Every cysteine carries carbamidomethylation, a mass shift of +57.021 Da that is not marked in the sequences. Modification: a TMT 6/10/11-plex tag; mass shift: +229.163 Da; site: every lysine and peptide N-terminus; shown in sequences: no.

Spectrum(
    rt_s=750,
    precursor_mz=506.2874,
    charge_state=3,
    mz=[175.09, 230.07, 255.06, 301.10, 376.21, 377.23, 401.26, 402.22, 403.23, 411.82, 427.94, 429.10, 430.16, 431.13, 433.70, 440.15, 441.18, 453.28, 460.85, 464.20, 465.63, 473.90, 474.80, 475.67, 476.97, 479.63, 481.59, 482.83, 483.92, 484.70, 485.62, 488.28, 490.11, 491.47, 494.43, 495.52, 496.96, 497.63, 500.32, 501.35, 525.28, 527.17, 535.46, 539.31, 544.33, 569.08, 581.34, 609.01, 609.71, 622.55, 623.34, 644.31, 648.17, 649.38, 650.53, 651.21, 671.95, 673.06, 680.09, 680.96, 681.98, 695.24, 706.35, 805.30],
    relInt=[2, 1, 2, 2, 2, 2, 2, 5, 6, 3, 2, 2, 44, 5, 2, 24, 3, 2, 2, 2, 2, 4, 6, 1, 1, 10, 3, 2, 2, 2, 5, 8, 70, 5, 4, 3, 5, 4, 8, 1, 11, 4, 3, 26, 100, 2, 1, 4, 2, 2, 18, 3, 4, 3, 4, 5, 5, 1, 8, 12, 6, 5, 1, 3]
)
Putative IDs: {"AEPPAPREPAPR": 0.99}
Monoisotopic mass: 1515.8361 Da
Precursor error: +2.8 ppm
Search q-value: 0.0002
Species: Homo sapiens
Observed mass: 1515.840 Da
Order not shown by the fragments: P4-A5, P6-R7, P9-A10
Assigned peaks:
301.10: b1
402.22: a2
411.82: y7^2+
430.16: b2
431.13: b2 iso1
440.15: y4
441.18: y4 iso1
474.80: b7^2+
500.32: p-H2O^3+
527.17: b3
539.31: b8^2+
544.33: y10^2+
623.34: b10^2+
671.95: b11^2+
695.24: b5

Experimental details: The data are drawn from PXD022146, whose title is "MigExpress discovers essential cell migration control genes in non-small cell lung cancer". The sample was obtained from Homo sapiens. Urea lysis, in-solution tryptic digestion, SepPAK cleanup, TMT10plex labelling, trimodal mixed-mode fractionation into 32 fractions; DDA multi-notch MS3 on Orbitrap Fusion Lumos, 1 h gradient per fraction. The sample: material: cultured cells (cell lysate); medium: RPMI with 10% FBS. Protein cleavage by trypsin. These are CID spectra acquired on Orbitrap Fusion Lumos. Fragment masses are of low resolution, good to about 0.5 m/z.